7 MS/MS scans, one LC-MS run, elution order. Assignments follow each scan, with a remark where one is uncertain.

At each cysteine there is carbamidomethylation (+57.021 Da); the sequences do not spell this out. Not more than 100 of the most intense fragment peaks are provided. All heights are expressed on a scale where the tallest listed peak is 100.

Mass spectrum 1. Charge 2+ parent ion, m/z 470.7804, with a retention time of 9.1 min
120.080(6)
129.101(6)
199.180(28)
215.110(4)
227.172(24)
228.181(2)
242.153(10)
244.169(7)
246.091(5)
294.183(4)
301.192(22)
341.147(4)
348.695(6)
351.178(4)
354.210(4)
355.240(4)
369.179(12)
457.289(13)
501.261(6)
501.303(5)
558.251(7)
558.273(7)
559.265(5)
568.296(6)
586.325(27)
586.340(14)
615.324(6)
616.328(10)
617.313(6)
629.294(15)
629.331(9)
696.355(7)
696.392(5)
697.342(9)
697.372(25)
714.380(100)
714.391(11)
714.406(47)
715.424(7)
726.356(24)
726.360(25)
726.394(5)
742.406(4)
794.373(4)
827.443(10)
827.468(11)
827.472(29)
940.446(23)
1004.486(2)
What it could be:
  LLQEGVGPK (prob. 98%)
Elemental formula: C42H73N11O13
Calculated mass: 939.5389 Da
Residues the ladder does not order: G5-V6, P8-K9
Fragment assignments: 244.169: y2; 301.192: y3; 457.289: y5; 586.325: y6; 714.380: y7; 827.468: y8; 227.172: b2; 355.240: b3; 696.355: y7-H2O; 697.342: y7-NH3; 348.695: y7-H2O++; 199.180: a2

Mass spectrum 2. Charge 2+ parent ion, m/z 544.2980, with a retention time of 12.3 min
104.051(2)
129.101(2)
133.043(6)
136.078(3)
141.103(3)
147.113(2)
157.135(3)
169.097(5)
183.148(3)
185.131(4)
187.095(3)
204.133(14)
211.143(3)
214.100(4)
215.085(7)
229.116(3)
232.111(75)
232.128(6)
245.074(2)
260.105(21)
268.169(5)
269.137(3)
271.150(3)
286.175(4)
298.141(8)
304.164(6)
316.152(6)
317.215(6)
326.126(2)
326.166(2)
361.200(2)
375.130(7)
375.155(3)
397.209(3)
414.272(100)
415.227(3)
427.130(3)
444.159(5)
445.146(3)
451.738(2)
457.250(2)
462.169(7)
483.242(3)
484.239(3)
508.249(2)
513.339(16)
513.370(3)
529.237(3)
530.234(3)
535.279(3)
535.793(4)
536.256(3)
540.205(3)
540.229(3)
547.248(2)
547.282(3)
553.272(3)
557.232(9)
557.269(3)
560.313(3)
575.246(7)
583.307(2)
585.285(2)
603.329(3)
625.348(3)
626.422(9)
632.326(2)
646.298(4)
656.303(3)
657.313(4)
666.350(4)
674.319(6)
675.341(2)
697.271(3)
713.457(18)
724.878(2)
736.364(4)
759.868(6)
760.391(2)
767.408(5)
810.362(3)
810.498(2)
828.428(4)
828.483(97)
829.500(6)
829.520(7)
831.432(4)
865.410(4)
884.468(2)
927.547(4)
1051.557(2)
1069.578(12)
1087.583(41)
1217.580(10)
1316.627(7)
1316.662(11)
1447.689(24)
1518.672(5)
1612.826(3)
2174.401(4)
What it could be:
  CVDSLVPIGK (prob. 99%)
Elemental formula: C47H82N12O15S
Calculated mass: 1086.5743 Da
Residues the ladder does not order: none
Fragment assignments: 147.113: y1; 204.133: y2; 317.215: y3; 414.272: y4; 513.339: y5; 626.422: y6; 713.457: y7; 828.483: y8; 927.547: y9; 260.105: b2; 375.130: b3; 462.169: b4; 575.246: b5; 674.319: b6; 884.468: b8; 129.101: y1-H2O; 444.159: b4-H2O; 557.232: b5-H2O; 656.303: b6-H2O; 133.043: a1; 232.111: a2; 535.279: prec-H2O++; 1087.583: prec; 183.148: int(PI-CO); 211.143: int(PI); 298.141: int(DSL-H2O); 316.152: int(DSL)

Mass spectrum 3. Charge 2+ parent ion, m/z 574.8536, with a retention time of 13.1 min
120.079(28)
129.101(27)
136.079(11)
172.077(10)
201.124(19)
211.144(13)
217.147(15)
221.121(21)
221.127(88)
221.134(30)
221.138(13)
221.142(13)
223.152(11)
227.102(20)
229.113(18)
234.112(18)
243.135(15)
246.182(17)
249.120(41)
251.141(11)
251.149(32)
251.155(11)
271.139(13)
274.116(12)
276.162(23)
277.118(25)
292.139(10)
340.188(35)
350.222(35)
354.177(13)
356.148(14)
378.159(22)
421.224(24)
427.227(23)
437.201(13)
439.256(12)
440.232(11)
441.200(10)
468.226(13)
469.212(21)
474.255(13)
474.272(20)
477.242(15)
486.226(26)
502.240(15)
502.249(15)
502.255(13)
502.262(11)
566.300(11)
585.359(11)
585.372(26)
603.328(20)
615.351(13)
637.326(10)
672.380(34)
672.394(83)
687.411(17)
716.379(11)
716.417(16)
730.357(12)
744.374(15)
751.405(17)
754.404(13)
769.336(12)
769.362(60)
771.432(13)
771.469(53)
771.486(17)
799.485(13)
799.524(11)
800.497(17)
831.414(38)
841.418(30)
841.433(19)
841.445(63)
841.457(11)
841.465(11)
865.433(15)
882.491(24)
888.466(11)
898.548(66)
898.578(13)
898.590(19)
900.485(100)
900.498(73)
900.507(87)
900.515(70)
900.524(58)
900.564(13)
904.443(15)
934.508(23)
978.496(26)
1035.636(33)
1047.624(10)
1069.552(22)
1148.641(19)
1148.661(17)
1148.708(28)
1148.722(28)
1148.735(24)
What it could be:
  IHVLPLESIK (prob. 75%)
  something else (prob. 25%)
Fragment assignments: 799.485: y7; 898.548: y8; 1035.636: y9; 251.149: b2; 350.222: b3; 129.101: y1-H2O; 223.152: a2

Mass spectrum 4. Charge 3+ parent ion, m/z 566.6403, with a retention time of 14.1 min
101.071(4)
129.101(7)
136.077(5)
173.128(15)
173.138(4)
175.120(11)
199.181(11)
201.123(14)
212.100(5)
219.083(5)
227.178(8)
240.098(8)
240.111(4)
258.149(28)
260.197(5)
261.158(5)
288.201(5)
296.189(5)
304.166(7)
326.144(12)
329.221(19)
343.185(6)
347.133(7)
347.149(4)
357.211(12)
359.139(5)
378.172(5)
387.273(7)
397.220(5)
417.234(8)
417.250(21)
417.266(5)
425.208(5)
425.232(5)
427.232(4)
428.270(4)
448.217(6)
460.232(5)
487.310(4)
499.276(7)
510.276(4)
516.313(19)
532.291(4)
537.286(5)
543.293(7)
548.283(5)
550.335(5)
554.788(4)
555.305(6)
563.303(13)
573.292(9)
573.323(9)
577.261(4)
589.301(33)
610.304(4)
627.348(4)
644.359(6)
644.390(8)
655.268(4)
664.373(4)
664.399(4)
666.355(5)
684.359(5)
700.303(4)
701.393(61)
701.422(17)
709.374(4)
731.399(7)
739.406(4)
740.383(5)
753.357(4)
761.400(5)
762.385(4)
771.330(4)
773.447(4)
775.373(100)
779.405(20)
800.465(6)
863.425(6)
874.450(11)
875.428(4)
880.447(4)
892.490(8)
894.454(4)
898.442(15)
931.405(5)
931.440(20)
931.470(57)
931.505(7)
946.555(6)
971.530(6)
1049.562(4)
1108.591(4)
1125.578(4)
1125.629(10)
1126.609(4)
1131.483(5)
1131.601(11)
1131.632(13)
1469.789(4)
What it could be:
  IISMQPGGNVGQVLER (prob. 99%)
Elemental formula: C72H124N22O23S
Calculated mass: 1696.8930 Da
Residues the ladder does not order: S3-Q5, P6-G7, G8-N9, G11-Q12
Fragment assignments: 175.120: y1; 304.166: y2; 417.250: y3; 516.313: y4; 701.393: y6; 800.465: y7; 971.530: y9; 563.303: y11++; 227.178: b2; 898.442: b9; 627.348: y5-NH3; 684.359: y6-NH3; 1108.591: y11-NH3; 554.788: y11-NH3++; 427.232: b4-H2O; 555.305: b5-H2O; 709.374: b7-H2O; 880.447: b9-H2O; 199.181: a2; 326.144: int(PGGN); 101.071: imm Q

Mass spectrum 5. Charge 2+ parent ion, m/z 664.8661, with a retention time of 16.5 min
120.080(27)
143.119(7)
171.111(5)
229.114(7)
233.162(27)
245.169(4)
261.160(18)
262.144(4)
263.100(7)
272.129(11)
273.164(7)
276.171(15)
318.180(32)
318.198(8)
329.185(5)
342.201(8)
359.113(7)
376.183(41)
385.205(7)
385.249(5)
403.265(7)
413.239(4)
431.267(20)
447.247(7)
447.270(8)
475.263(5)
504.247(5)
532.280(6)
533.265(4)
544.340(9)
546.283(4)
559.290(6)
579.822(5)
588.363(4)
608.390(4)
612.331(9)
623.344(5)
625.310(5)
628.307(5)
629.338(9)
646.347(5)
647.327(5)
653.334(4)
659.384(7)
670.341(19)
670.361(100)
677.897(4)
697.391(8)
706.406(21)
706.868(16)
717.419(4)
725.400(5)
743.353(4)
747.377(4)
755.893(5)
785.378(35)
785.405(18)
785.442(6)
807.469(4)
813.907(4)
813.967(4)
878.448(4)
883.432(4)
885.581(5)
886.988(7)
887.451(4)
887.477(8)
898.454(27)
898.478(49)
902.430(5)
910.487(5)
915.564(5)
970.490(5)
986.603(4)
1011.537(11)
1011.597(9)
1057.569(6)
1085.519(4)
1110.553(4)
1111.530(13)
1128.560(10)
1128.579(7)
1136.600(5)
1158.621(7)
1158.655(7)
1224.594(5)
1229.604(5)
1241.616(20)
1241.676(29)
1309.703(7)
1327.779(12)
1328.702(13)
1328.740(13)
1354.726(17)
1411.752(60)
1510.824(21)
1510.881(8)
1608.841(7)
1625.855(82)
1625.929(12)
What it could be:
  GLFIIDPNGNIR (prob. 90%)
Elemental formula: C60H97N17O17
Calculated mass: 1327.7248 Da
Residues the ladder does not order: G1-L2, P7-R12
Fragment assignments: 670.361: y6; 785.378: y7; 898.478: y8; 1158.621: y10; 579.822: y10++; 171.111: b2; 318.180: b3; 431.267: b4; 544.340: b5; 659.384: b6; 653.334: y6-NH3; 1136.600: b11-H2O; 143.119: a2; 342.201: int(IID); 120.080: imm F

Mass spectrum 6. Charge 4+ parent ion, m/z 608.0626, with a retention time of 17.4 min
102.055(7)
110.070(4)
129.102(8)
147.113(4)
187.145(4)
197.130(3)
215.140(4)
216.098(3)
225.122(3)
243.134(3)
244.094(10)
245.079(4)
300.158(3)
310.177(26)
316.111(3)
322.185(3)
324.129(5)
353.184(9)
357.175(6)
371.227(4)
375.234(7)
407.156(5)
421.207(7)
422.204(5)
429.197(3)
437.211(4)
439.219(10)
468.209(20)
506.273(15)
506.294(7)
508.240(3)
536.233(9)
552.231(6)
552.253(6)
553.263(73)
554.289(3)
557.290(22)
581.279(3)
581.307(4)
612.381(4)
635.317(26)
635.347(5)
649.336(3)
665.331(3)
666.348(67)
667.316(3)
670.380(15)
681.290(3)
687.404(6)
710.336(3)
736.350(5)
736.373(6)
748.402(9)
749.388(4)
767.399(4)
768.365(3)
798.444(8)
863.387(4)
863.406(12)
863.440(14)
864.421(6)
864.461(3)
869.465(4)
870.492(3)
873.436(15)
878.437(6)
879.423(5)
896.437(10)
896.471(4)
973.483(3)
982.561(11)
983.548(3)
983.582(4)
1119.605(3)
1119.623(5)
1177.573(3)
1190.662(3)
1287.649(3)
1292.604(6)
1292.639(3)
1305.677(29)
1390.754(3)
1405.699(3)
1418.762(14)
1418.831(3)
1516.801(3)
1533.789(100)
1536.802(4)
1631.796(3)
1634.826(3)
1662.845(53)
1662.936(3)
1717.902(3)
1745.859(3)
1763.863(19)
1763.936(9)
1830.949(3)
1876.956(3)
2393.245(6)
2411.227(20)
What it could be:
  KLEGELQAIHADLDETLNEYK (prob. 99%)
Elemental formula: C106H169N27O38
Calculated mass: 2428.2122 Da
Residues the ladder does not order: K1-E3, G4-E5
Fragment assignments: 147.113: y1; 310.177: y2; 439.219: y3; 553.263: y4; 666.348: y5; 767.399: y6; 896.437: y7; 1631.796: y14; 371.227: b3; 557.290: b5; 670.380: b6; 798.444: b7; 869.465: b8; 982.561: b9; 1119.623: b10; 1190.662: b11; 1305.677: b12; 1418.762: b13; 1533.789: b14; 1662.845: b15; 1763.863: b16; 1876.956: b17; 129.102: y1-H2O; 421.207: y3-H2O; 536.233: y4-NH3; 749.388: y6-H2O; 878.437: y7-H2O; 879.423: y7-NH3; 1292.604: y11-H2O; 1287.649: b12-H2O; 1745.859: b16-H2O; 873.436: b16-H2O++; 187.145: int(TL-CO); 197.130: int(TL-H2O); 215.140: int(TL); 216.098: int(NE-CO); 225.122: int(LE-H2O); 243.134: int(LE); 244.094: int(NE); 245.079: int(DE); 300.158: int(LEG); 324.129: int(HAD); 357.175: int(LNE); 407.156: int(NEY); 429.197: int(LEGE); 102.055: imm E; 110.070: imm H

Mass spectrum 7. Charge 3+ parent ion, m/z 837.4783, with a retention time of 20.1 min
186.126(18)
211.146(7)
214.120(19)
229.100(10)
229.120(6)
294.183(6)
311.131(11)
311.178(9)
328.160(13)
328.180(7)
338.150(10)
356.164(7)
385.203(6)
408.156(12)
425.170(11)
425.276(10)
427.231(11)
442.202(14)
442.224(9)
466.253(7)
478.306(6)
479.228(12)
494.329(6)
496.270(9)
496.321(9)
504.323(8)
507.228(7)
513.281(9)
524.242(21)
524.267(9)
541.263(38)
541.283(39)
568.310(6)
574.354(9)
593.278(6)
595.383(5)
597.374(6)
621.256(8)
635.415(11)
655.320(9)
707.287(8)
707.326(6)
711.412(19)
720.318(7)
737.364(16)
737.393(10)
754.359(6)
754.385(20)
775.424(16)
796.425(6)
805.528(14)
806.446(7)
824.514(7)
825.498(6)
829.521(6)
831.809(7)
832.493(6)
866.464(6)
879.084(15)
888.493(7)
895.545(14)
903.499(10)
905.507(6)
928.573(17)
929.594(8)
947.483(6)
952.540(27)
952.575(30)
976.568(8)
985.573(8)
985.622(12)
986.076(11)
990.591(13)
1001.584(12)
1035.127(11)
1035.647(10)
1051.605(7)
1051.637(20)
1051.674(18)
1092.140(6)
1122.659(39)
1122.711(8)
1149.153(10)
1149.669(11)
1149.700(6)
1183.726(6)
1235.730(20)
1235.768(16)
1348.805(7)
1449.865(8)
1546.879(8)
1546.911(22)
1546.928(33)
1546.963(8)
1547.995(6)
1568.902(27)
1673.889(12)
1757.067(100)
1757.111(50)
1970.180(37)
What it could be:
  NVNNVNVPLPTLLAVGAIHQSLVK (prob. 90%)
Elemental formula: C113H192N32O32
Calculated mass: 2509.4380 Da
Residues the ladder does not order: N1-V2, P8-L9, Q20-K24
Fragment assignments: 574.354: y5; 711.412: y6; 824.514: y7; 895.545: y8; 952.540: y9; 1051.637: y10; 1122.659: y11; 1235.730: y12; 1348.805: y13; 1449.865: y14; 1546.928: y15; 1757.067: y17; 928.573: y18++; 1970.180: y19; 1035.127: y20++; 1092.140: y21++; 1149.153: y22++; 214.120: b2; 328.160: b3; 442.202: b4; 541.283: b5; 655.320: b6; 754.385: b7; 311.131: b3-NH3; 425.170: b4-NH3; 524.242: b5-NH3; 737.364: b7-NH3; 947.483: b9-NH3; 186.126: a2; 831.809: prec-NH3+++; 425.276: int(LPTL); 427.231: int(VNNV); 595.383: int(PTLLAV); 635.415: int(PLPTLL)

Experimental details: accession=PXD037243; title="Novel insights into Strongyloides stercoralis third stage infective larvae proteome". organism=Strongyloides stercoralis. The study characterises the proteome of Strongyloides stercoralis infective third-stage larvae (iL3) cultured from the stool of an infected person. Identified proteins were annotated by GO and InterPro terms and screened for low homology and predicted B-cell epitopes to propose serodiagnostic candidates. There is no comparison between conditions. Conditions of this sample: material: infective third-stage larvae (iL3); time: 3 days agar plate culture; extract: RapiGest SF in TEAB lysate, tryptic digest. The proteins were cleaved with trypsin. Tandem mass spectra were obtained on TripleTOF 5600.